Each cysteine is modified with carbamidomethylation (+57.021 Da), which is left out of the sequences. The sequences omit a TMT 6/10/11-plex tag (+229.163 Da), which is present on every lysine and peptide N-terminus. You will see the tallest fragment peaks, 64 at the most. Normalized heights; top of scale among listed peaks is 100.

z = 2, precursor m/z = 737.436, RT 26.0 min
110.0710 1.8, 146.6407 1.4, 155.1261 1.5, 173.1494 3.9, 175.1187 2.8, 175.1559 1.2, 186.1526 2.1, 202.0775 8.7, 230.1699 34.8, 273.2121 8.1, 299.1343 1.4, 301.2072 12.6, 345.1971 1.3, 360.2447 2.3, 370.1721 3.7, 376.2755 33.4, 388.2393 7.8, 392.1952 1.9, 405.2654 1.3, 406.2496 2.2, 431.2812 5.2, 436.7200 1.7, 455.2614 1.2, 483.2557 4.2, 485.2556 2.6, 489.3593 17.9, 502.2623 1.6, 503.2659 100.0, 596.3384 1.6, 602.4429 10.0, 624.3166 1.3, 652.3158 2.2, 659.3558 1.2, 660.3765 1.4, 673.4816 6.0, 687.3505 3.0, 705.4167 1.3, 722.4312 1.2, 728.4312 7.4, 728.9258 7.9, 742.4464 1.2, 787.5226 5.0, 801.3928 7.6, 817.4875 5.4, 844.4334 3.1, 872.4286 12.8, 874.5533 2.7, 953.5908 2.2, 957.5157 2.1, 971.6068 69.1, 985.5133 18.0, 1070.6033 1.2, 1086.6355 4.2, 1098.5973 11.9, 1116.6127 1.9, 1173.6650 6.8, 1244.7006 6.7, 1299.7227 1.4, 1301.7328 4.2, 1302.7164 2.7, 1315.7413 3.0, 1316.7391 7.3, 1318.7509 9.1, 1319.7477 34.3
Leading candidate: ASDPSNALIK
Match confidence: confident
PTMs: only the fixed ones
Calculated mass: 1472.8604 Da
Matched intensity: 77%
Backbone bonds with an ion: 9 of 9
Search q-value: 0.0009
Neutral mass: 1472.857 Da
Specificity: one end was not made by the enzyme
Fragment assignments: cleaved tag at 230.17, a1 at 273.21, internal PSN at 299.13, b1 at 301.21, a2 at 360.24, internal PSNA at 370.17, y1 at 376.28, b2 at 388.24, internal PSNAL at 483.26, b3-H2O at 485.26, y2 at 489.36, b3 at 503.27, internal PSNALI at 596.34, y3 at 602.44, a5 at 659.36, y4 at 673.48, b5 at 687.35, p-H2O 2+ at 728.43, p-NH3 2+ at 728.93, y5 at 787.52, b6 at 801.39, a7 at 844.43, b7 at 872.43, y6 at 874.55, y7-H2O at 953.59, a8 at 957.52, y7 at 971.61, b8 at 985.51, a9 at 1070.60, y8 at 1086.64, b9 at 1098.60, y9 at 1173.67

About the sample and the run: The sample is from Chryseobacterium sp. P567. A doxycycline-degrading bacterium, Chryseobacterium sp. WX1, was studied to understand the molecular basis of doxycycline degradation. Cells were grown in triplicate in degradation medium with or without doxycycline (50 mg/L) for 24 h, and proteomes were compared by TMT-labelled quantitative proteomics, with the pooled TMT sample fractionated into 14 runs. Sample conditions: strain: WX1; material: cells; time: 24 h; medium: doxycycline degradation medium. The proteins had been digested by trypsin. MS2 spectra: HCD, acquired on Orbitrap Exploris 480.